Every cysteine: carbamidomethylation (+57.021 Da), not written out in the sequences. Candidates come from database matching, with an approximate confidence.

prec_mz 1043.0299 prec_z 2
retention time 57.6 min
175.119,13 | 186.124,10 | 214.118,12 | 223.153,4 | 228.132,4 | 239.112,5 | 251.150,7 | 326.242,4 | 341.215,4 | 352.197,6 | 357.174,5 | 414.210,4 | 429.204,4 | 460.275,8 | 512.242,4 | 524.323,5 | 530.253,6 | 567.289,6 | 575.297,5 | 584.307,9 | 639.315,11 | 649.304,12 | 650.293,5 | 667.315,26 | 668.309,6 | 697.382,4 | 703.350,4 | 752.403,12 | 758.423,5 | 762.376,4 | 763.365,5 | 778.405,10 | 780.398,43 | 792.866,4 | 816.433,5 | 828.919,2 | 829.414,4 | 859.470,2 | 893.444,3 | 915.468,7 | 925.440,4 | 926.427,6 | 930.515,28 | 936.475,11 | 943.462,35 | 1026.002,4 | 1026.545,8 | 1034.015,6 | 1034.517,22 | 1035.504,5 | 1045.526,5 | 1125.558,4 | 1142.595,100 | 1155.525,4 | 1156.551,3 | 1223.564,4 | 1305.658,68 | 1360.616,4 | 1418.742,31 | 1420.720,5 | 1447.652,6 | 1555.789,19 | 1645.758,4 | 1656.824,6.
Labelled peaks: 175.119 -> y1, 524.323 -> y4, 758.423 -> y6, 859.470 -> y7, 930.515 -> y8, 1045.526 -> y9, 1142.595 -> y10, 1305.658 -> y11, 1418.742 -> y12, 1555.789 -> y13, 778.405 -> y13²⁺, 1656.824 -> y14, 828.919 -> y14²⁺, 936.475 -> y17²⁺, 214.118 -> b2, 429.204 -> b5, 530.253 -> b6, 667.315 -> b7, 780.398 -> b8, 943.462 -> b9, 1155.525 -> b11, 1125.558 -> y10-NH3, 512.242 -> b6-H2O, 649.304 -> b7-H2O, 650.293 -> b7-NH3, 762.376 -> b8-H2O, 763.365 -> b8-NH3, 925.440 -> b9-H2O, 926.427 -> b9-NH3, 186.124 -> a2, 639.315 -> a7, 752.403 -> a8, 915.468 -> a9, 1034.015 -> precursor-H2O²⁺, 1034.517 -> precursor-NH3²⁺, 223.153 -> internal-HL-CO, 239.112 -> internal-TH, 251.150 -> internal-HL, 352.197 -> internal-THL, 414.210 -> internal-HLY, 829.414 -> y14²⁺+i
Leading candidate: NVSGATHLYPDATSFHLVR, 0.99
Molecular formula: C93H141N27O28
Error: +0.6 ppm
Explained intensity: 84%
From protein: Histidinol-phosphate aminotransferase (hisC, Q1D556)
Position in protein: 55-73
Organism: Myxococcus xanthus
Order taken from the database: N1-V2, S3-A5, S14-F15, H16-V18

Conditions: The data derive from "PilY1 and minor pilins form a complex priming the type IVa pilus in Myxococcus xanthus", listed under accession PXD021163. Source organism: Myxococcus xanthus DK 1622. The enzyme used for digestion was trypsin. Instrument: Q Exactive.